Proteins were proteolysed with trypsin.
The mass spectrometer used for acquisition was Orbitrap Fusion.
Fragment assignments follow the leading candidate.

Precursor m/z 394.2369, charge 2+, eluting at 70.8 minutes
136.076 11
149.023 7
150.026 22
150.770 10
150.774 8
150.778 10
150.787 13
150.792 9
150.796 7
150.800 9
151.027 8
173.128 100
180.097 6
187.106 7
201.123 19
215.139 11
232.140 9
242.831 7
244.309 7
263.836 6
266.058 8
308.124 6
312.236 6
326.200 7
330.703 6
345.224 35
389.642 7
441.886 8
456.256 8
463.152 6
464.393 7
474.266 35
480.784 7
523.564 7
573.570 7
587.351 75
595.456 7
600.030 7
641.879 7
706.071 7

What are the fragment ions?
232.140 (y2), 345.224 (y3), 474.266 (y4), 587.351 (y5), 201.123 (b2), 456.256 (y4-H2O), 173.128 (a2)

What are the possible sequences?
SLLELGR - very high